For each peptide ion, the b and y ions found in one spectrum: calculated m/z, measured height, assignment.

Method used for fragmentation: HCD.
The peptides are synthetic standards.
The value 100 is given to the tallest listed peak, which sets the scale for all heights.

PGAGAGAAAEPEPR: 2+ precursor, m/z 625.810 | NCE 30
155.08 42 (b2)
175.12 12 (y1)
226.12 54 (b3)
272.17 98 (y2)
283.14 37 (b4)
354.18 55 (b5)
411.20 13 (b6)
482.24 28 (b7)
498.27 69 (y4)
553.27 21 (b8)
577.28 5 (y13²⁺)
624.31 12 (b9)
627.31 24 (y5)
698.35 42 (y6)
753.35 28 (b10)
769.38 65 (y7)
840.42 28 (y8)
850.41 4 (b11)
897.44 100 (y9)
968.48 24 (y10)
979.45 25 (b12)
1025.50 41 (y11)
1096.54 20 (y12)
1153.56 27 (y13)

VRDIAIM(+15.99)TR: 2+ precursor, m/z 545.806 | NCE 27
175.12 64 (y1)
256.18 59 (b2)
276.17 14 (y2)
371.20 67 (b3)
408.23 9 (b7²⁺)
423.20 15 (y3)
484.29 24 (b4)
536.29 55 (y4)
555.32 21 (b5)
607.32 52 (y5)
668.41 56 (b6)
720.41 46 (y6)
815.44 29 (b7)
835.43 100 (y7)
916.49 27 (b8)

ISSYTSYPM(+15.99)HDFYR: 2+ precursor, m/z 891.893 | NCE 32
175.12 12 (y1)
201.12 12 (b2)
288.16 9 (b3)
338.18 6 (y2)
451.22 2 (b4)
485.25 38 (y3)
491.22 22 (y7²⁺)
552.27 3 (b5)
572.75 9 (y8²⁺)
600.28 17 (y4)
616.26 3 (y9²⁺)
639.30 3 (b6)
666.79 7 (y10²⁺)
737.34 20 (y5)
748.32 7 (y11²⁺)
791.84 8 (y12²⁺)
802.36 1 (b7)
835.35 11 (y13²⁺)
884.37 6 (y6)
899.41 2 (b8)
981.42 100 (y7)
1144.49 21 (y8)
1231.52 32 (y9)
1332.57 22 (y10)
1495.63 4 (y11)
1582.66 4 (y12)
1669.70 2 (y13)

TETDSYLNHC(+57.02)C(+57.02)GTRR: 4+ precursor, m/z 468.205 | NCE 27
175.12 6 (y1)
231.10 44 (b2)
316.14 4 (y7³⁺)
405.18 12 (y6²⁺)
446.20 16 (y10³⁺)
473.71 25 (y7²⁺)
475.22 45 (y11³⁺)
513.56 27 (y12³⁺)
530.73 49 (y8²⁺)
531.23 18 (b9²⁺)
547.24 91 (y13³⁺)
587.27 65 (y9²⁺)
668.80 37 (y10²⁺)
712.32 100 (y11²⁺)
769.83 33 (y12²⁺)

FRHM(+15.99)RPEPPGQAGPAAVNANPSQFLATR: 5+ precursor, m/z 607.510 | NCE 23
175.12 5 (y1)
276.17 5 (y2)
304.18 5 (b2)
304.18 5 (y5²⁺)
347.20 18 (y3)
356.51 3 (b8³⁺)
407.87 3 (b10³⁺)
450.56 28 (b11³⁺)
460.25 48 (y8²⁺)
474.23 27 (b12³⁺)
485.74 3 (b7²⁺)
493.24 27 (b13³⁺)
517.27 8 (y9²⁺)
525.59 10 (b14³⁺)
534.26 3 (b8²⁺)
549.27 22 (b15³⁺)
552.79 2 (y10²⁺)
572.95 25 (b16³⁺)
605.97 7 (b17³⁺)
609.81 3 (y11²⁺)
611.30 22 (b10²⁺)
643.99 12 (b18³⁺)
659.35 3 (y12²⁺)
667.67 26 (b19³⁺)
675.33 65 (b11²⁺)
705.68 6 (b20³⁺)
710.85 27 (b12²⁺)
730.39 17 (y14²⁺)
735.41 38 (y6)
738.03 7 (b21³⁺)
739.36 100 (b13²⁺)
744.37 13 (b5)
778.91 24 (y15²⁺)
807.42 7 (y16²⁺)
822.45 11 (y7)
823.40 16 (b15²⁺)
841.42 7 (b6)
858.92 21 (b16²⁺)
908.46 11 (b17²⁺)
919.50 35 (y8)
1001.00 3 (b19²⁺)
1033.54 5 (y9)
1058.02 5 (b20²⁺)

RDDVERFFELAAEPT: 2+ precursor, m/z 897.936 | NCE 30
120.07 2 (y1)
217.12 33 (y2)
272.14 12 (b2)
346.16 2 (y3)
387.16 30 (b3)
417.20 1 (y4)
459.73 1 (b7²⁺)
486.23 2 (b4)
533.26 2 (b8²⁺)
597.78 14 (b9²⁺)
601.32 1 (y6)
615.27 7 (b5)
654.32 6 (b10²⁺)
689.84 12 (b11²⁺)
725.36 15 (b12²⁺)
771.37 2 (b6)
789.88 100 (b13²⁺)
838.41 9 (b14²⁺)
918.44 1 (b7)
1065.51 1 (b8)
1180.60 3 (y10)
1194.55 1 (b9)
1307.64 1 (b10)
1309.64 1 (y11)
1378.68 1 (b11)
1408.71 9 (y12)
1449.71 1 (b12)
1523.74 4 (y13)
1578.75 2 (b13)
1638.76 1 (y14)

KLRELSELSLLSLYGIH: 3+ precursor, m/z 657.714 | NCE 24
156.08 55 (y1)
269.16 14 (y2)
326.18 15 (y3)
401.73 5 (y7²⁺)
428.75 10 (b7²⁺)
458.27 3 (y8²⁺)
485.29 37 (b8²⁺)
489.25 30 (y4)
501.78 2 (y9²⁺)
528.81 46 (b9²⁺)
585.35 93 (b10²⁺)
602.33 24 (y5)
641.89 92 (b11²⁺)
685.41 34 (b12²⁺)
689.36 100 (y6)
741.95 14 (b13²⁺)
802.45 52 (y7)
823.48 11 (b14²⁺)
851.99 6 (b15²⁺)
856.49 6 (b7)
908.53 10 (b16²⁺)
915.53 11 (y8)
922.02 2 (y16²⁺)
969.57 8 (b8)
1002.56 14 (y9)
1056.60 7 (b9)
1169.69 5 (b10)